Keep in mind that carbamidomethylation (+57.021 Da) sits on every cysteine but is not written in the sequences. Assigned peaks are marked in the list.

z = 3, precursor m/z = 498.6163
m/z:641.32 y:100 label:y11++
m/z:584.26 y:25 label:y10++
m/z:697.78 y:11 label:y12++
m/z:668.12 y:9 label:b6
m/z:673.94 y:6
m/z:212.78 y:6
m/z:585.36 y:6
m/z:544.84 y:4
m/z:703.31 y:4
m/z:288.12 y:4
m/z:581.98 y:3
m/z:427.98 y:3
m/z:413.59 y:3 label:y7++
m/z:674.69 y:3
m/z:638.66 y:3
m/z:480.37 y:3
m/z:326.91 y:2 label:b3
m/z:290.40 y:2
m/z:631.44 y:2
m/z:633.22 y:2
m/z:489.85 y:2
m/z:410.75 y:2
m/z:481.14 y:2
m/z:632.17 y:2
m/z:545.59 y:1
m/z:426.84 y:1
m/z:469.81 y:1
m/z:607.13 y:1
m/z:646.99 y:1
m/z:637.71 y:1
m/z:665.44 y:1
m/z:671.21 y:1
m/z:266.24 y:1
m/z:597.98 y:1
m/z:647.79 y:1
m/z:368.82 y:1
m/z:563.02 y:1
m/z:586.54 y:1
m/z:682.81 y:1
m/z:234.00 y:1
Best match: VLNPEDIKPALER
P(correct): 90%
PTMs: none | Theoretical neutral mass: 1492.8249 Da | Precursor mass error: +1.4 ppm | Source protein: Tartronate-semialdehyde synthase (C8U37_12138, A0A2T5ICS6) | Species: Trichococcus patagoniensis | Observed mass: 1492.827 Da | Stretches of unproven order: P4-D6, I7-R13

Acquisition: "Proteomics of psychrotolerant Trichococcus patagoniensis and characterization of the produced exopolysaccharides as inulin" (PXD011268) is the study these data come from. Sample organism: Trichococcus patagoniensis. Peptides were produced with trypsin as the protease. Recorded with CID fragmentation (instrument: LTQ Orbitrap). Fragment tolerance: 0.5 m/z.